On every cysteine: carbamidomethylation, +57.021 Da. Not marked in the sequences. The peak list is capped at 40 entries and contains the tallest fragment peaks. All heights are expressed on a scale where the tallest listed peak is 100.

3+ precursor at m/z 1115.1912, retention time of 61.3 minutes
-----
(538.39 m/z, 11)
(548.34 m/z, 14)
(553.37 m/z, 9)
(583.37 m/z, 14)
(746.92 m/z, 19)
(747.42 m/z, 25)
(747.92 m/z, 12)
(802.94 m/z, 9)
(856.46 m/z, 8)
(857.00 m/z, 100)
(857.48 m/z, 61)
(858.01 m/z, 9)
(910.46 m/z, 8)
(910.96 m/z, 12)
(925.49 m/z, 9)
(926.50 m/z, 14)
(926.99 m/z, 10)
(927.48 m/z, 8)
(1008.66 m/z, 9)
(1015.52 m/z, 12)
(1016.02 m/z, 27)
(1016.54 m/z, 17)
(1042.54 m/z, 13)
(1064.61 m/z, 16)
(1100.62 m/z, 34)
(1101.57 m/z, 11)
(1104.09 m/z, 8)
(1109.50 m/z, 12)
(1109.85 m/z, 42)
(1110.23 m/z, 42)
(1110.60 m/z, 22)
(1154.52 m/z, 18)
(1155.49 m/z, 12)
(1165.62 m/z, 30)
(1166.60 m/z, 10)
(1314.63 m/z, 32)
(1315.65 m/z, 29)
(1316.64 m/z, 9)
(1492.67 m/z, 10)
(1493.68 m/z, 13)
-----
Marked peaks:
- y8, 925.49
- y11, 1154.52
- y14, 1492.67
- y14++, 746.92
- y17++, 910.46
- y19++, 1015.52
- b7, 856.46
- b8, 1042.54
- b11, 1314.63
- b16++, 926.50
- precursor-H2O+++, 1109.50
- y11 isotope, 1155.49
- b11 isotope, 1315.65
ID: RQTNNQNWGSQPIAQQPLQGGDHSGNYGYK (tentative)

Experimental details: The sample was prepared from Homo sapiens. Cleaved with trypsin. For these measurements the instrument was Orbitrap Fusion Lumos and fragmentation was done by HCD. Fragment tolerance: 0.5 m/z.